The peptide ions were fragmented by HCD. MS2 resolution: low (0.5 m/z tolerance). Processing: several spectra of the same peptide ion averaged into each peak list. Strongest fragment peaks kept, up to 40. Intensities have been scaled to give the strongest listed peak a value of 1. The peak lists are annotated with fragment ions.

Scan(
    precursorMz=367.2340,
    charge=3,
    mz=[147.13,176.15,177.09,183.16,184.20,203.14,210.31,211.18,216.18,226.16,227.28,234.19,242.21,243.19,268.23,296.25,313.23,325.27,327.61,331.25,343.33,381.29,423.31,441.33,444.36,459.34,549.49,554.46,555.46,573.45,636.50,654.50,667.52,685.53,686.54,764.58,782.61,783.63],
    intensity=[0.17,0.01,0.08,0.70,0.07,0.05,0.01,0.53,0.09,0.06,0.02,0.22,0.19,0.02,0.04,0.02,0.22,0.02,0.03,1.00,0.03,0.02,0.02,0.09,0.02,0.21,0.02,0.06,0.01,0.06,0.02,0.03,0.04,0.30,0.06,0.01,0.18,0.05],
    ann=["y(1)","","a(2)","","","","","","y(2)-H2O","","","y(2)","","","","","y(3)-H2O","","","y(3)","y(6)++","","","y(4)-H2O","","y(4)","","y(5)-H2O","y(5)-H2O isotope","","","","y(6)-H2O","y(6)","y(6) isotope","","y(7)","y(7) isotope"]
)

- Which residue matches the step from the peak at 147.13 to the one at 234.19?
  Spacing 87.06 -> serine (S), residue mass 87.03.

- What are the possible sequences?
  FGLPLLKPSK (0.99)

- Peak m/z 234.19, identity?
  m/z 234.19 is identified as y(2), representing the last 2 residues (SK), charge 1+.

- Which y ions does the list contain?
  y1, y2, y3, y4, y6 and y7.

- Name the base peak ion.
  That's y(3) at m/z 331.25, in other words the last 3 residues (PSK), charge 1+.